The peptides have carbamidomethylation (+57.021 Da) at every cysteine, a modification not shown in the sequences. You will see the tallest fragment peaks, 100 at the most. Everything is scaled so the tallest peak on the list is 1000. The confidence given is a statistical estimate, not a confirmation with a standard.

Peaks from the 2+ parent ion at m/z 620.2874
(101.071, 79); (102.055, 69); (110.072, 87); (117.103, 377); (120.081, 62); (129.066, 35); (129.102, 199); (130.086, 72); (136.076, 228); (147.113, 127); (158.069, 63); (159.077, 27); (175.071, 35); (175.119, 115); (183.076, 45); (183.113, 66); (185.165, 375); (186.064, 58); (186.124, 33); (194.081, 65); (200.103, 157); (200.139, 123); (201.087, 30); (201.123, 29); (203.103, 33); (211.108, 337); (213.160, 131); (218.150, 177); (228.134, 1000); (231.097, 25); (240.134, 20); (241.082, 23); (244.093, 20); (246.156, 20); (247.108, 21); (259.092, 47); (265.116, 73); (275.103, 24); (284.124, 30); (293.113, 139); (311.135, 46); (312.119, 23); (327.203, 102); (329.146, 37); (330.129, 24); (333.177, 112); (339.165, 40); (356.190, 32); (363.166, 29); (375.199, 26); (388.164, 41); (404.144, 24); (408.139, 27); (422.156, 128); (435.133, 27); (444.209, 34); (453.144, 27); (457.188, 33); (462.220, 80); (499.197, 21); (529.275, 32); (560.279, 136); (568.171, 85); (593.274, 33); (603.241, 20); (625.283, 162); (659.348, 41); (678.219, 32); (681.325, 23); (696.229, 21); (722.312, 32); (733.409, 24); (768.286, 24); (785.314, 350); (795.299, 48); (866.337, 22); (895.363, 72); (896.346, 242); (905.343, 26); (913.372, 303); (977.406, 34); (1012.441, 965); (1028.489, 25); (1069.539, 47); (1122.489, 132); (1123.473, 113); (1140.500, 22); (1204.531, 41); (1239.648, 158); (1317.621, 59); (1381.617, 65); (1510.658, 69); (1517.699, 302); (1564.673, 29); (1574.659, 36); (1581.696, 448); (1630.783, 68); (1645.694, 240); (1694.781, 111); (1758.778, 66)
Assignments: {"147.113": "y1+ +K", "218.150": "y2+ +A", "333.177": "y3+ +D", "462.220": "y4+ +E", "625.283": "y5+ +Y", "785.314": "y6+ +C", "913.372": "y7+ +Q", "457.188": "y7++", "1012.441": "y8+ +V", "1140.500": "y9+ +Q", "228.134": "b2+ +VQ", "327.203": "b3+ +V", "129.102": "y1-H2O+", "130.086": "y1-NH3+", "201.123": "y2-NH3+", "444.209": "y4-H2O+", "768.286": "y6-NH3+", "895.363": "y7-H2O+", "896.346": "y7-NH3+", "1122.489": "y9-H2O+", "1123.473": "y9-NH3+", "211.108": "b2-NH3+", "200.139": "a2+", "265.116": "internal-YE-CO", "275.103": "internal-YE-H2O", "293.113": "internal-YE", "356.190": "internal-QVQ", "388.164": "internal-VQC", "408.139": "internal-YED", "435.133": "internal-CYE-H2O", "453.144": "internal-CYE", "568.171": "internal-CYED", "101.071": "imm Q", "102.055": "imm E", "136.076": "imm Y"}
Ranked matches:
  VQVQCYEDAK (0.99)
Modified residues: only the fixed ones | Precursor error: +0.1 ppm | Cleavages seen: 9 of 9 | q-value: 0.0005

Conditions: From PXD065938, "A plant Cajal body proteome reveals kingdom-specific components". Taxon: Nicotiana benthamiana. Recorded for this sample: material: leaf; extract: streptavidin-enriched biotinylated proteins; treatment: biotin labelling; method: Q Exactive HF, top7; pooled peak list. Peptides were produced with trypsin as the protease. Where isotope peaks gave a fragment's charge, it was converted to its singly charged m/z.